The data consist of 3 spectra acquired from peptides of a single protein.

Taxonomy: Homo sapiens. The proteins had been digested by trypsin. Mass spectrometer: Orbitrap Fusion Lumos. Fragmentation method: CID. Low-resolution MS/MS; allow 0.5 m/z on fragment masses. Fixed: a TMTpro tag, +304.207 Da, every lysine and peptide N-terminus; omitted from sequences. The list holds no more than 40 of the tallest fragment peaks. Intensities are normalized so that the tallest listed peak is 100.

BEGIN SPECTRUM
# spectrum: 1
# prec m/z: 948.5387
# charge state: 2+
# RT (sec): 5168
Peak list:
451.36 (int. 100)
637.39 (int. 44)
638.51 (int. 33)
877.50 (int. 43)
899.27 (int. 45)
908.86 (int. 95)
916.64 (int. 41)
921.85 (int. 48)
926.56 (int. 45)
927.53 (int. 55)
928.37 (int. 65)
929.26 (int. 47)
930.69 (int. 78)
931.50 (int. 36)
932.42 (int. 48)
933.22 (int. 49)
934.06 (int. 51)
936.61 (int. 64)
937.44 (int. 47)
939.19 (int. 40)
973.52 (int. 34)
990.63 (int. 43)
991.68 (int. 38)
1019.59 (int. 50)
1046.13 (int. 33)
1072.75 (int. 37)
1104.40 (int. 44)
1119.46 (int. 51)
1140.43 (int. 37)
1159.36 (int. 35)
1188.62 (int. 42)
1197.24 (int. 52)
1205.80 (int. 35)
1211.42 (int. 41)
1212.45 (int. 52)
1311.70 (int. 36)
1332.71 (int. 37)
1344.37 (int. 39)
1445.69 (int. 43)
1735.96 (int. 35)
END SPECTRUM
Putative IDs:
1. GWEEALENVIK (very strong, 98%)
Marked peaks: 451.36: y1; 1019.59: y6; 877.50: b5; 990.63: b6; 1119.46: b7; 1332.71: b9; 1445.69: b10; 939.19: parent-18^2+

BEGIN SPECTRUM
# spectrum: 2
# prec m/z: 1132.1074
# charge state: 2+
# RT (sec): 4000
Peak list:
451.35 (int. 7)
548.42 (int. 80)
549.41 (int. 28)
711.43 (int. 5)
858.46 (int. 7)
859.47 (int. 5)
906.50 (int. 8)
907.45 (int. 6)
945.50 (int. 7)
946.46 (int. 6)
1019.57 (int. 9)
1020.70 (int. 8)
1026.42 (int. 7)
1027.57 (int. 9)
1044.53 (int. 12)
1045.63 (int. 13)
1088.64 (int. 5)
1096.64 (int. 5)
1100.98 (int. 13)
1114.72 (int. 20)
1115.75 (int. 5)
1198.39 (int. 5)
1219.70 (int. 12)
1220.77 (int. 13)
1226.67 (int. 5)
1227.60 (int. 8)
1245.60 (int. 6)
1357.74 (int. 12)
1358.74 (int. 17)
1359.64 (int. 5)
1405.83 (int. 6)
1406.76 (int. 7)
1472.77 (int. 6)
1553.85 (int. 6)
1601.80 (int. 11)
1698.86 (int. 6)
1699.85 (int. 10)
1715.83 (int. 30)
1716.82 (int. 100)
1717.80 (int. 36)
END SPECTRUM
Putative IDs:
1. YNEFSVSLLNEDPK (very strong, 99%)
Marked peaks: 451.35: y1; 548.42: y2; 906.50: y5; 1019.57: y6; 1219.70: y8; 1405.83: y10; 711.43: b3; 858.46: b4; 945.50: b5; 1044.53: b6; 1357.74: b9; 1715.83: b12; 1114.72: y7-18; 1026.42: b6-18; 1027.57: b6-17; 1226.67: b8-18; 1227.60: b8-17; 1698.86: b12-17; 549.41: y2 M+1; 907.45: y5 M+1; 1020.70: y6 M+1; 1115.75: y7-18 M+1

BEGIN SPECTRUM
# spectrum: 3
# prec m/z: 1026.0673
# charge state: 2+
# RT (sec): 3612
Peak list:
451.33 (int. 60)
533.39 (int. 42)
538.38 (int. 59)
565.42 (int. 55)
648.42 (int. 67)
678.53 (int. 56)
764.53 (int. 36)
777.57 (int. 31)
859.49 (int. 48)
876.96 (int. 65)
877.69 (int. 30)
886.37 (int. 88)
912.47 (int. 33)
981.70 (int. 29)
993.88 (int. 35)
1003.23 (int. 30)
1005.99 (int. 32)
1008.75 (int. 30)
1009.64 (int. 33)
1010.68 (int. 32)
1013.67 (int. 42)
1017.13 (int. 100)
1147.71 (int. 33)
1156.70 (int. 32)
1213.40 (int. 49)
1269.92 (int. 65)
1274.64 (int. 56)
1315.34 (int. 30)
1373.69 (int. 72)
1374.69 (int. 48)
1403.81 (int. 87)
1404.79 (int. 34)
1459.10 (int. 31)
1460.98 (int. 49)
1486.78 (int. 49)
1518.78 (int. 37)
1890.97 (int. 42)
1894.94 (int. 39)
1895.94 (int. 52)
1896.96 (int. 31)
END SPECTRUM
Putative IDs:
1. LDDTYSFQVINK (very strong, 99%)
Marked peaks: 451.33: y1; 565.42: y2; 678.53: y3; 777.57: y4; 1403.81: y9; 1518.78: y10; 533.39: b2; 648.42: b3; 912.47: b5; 1274.64: b8; 1373.69: b9; 1486.78: b10; 981.70: b6-18; 1017.13: parent-18^2+; 1374.69: b9 M+1; 1404.79: y9 M+1

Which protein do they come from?
HEAT repeat-containing protein 1 (HEATR1, Q9H583).